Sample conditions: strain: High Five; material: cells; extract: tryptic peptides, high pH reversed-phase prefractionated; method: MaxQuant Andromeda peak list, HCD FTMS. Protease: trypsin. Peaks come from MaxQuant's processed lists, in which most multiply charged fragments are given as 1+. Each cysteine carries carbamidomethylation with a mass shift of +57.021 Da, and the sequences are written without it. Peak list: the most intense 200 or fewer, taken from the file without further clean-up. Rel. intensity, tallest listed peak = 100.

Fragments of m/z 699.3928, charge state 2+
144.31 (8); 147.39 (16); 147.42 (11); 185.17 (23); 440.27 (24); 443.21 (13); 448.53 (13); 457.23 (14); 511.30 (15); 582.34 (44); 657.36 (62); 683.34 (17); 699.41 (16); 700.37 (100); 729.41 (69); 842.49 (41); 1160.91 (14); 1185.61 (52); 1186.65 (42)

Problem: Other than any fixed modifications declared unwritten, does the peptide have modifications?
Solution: Negative.

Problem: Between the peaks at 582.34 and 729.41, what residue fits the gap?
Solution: A difference of 147.07 is observed; it matches phenylalanine (F), residue mass 147.07.

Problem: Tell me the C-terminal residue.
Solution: Arginine (R).

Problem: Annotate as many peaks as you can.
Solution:
- 440.27: y4
- 511.30: y5
- 582.34: y6
- 729.41: y7
- 842.49: y8
- 1185.61: y11
- 443.21: b4
- 185.17: a2
- 457.23: internal DDLL

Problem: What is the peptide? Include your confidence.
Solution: {"LVDDLLFAAPAPR": "99%"}

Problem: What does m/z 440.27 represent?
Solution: It is y4 at m/z 440.27: the last 4 residues (PAPR), charge 1+.

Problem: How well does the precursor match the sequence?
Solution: Compared with the calculated m/z (699.3930), the error amounts to -0.3 ppm.